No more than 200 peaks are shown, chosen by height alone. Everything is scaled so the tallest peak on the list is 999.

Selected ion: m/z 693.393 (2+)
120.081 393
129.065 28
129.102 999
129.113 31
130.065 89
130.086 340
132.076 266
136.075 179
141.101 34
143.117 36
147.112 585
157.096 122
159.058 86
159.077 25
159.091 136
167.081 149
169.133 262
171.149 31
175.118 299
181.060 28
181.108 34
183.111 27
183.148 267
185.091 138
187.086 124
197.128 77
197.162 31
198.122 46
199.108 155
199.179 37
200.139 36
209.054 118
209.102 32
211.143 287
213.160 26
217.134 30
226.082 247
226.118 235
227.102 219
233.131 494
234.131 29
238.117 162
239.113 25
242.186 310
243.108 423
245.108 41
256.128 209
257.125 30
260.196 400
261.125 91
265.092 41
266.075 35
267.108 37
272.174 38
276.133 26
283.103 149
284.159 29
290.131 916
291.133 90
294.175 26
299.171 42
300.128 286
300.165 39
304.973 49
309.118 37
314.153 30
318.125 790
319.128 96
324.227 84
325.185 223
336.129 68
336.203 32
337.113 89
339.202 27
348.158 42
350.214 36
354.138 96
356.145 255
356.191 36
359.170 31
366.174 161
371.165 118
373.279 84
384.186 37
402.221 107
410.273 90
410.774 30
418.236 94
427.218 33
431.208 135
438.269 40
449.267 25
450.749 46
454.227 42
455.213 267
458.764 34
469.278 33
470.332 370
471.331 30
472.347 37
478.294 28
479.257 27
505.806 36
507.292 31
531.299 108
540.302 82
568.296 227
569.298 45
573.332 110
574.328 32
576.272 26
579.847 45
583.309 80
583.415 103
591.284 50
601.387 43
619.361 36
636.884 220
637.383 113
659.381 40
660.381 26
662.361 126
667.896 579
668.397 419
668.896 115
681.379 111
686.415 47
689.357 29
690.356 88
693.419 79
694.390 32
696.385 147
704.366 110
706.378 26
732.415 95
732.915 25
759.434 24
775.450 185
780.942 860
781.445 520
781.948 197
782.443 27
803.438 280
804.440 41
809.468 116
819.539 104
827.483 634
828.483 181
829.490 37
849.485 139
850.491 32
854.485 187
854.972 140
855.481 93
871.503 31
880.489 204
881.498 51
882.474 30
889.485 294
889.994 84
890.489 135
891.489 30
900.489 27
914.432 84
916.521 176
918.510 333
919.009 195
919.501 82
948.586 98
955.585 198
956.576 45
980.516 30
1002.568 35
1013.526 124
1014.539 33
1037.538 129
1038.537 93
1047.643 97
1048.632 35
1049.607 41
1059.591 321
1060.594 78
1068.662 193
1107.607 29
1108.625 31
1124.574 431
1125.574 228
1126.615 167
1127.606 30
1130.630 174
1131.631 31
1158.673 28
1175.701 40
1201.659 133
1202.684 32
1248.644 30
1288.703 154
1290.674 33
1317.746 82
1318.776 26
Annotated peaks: 129.102 y1-18, 130.086 y1-17, 147.112 y1, 159.091 immonium W, 242.186 y2-18, 260.196 y2, 290.131 a2, 291.133 a2 iso1, 318.125 b2, 319.128 b2 iso1, 356.145 internal PEE, 373.279 y3, 431.208 b3, 455.213 internal PEEV, 472.347 y4, 478.294 y8^2, 568.296 internal PEEVL, 569.298 internal PEEVL iso1, 601.387 y5, 619.361 y10-17^2, 681.379 internal PEEVLL, 809.468 y7-18, 827.483 y7, 828.483 y7 iso1, 829.490 y7 iso2, 914.432 b7, 955.585 y8, 1068.662 y9
First choice: MWLKPEEVLLK
Probability: 99%
Close rivals: none
Mods: none | Chemical formula: C66H108N14O16S | Calculated monoisotopic mass: 1384.7788 Da | Explained intensity: 28% | Cleavages seen: 8 of 10 | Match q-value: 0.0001 | Neutral mass: 1384.771 Da | Residues whose order the peaks leave open: M1-W2, P5-E6
Apparently also in the isolation window: LPQVEHVLPLLK (2+), giving 211.143 b2, 339.202 b3, 438.269 b4, 470.332 y4, 583.415 y5, 704.366 b6, 803.438 b7, 819.539 y7, 916.521 b8, 948.586 y8

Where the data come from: Source organism: Mus musculus. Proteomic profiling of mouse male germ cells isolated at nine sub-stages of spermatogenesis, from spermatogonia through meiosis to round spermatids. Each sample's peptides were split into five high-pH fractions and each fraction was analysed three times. Proteolysis was carried out with trypsin. The peptide ions were fragmented by HCD; the mass spectrometer was Q Exactive HF.